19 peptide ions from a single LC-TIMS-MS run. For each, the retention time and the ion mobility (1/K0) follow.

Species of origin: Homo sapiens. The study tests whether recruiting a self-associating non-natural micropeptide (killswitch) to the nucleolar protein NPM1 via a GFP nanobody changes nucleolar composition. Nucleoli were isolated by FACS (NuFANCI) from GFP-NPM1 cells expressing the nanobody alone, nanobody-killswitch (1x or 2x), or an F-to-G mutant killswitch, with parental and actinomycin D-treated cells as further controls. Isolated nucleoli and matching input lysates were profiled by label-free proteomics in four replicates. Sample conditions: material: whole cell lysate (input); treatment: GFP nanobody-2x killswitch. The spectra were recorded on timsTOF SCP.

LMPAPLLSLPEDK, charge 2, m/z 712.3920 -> 1/K0 1.001, RT 48.2 min
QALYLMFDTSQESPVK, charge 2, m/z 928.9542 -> 1/K0 1.130, RT 46.5 min
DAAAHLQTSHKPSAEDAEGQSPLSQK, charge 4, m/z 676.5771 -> 1/K0 0.933, RT 18.4 min
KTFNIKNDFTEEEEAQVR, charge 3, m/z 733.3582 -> 1/K0 0.935, RT 29.2 min
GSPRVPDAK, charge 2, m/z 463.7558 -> 1/K0 0.810, RT 11.6 min
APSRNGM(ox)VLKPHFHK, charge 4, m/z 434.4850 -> 1/K0 0.742, RT 15.4 min
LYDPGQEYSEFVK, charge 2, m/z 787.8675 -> 1/K0 1.041, RT 37.4 min
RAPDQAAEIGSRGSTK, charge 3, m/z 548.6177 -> 1/K0 0.855, RT 11.9 min
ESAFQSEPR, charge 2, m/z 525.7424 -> 1/K0 0.859, RT 14.8 min
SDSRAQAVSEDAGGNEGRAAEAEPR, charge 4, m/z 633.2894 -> 1/K0 0.896, RT 14.7 min
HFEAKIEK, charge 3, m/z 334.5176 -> 1/K0 0.692, RT 12.8 min
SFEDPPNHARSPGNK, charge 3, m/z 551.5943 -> 1/K0 0.817, RT 12.1 min
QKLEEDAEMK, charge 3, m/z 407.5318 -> 1/K0 0.727, RT 13.5 min
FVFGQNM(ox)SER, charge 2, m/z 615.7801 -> 1/K0 0.920, RT 24.7 min
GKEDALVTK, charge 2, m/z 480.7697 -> 1/K0 0.806, RT 12.2 min
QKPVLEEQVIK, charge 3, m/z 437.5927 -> 1/K0 0.772, RT 24.1 min
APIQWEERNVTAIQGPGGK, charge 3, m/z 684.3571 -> 1/K0 0.917, RT 32.2 min
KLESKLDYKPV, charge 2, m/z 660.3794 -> 1/K0 0.970, RT 20.4 min
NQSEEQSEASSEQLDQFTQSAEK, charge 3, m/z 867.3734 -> 1/K0 1.007, RT 29.5 min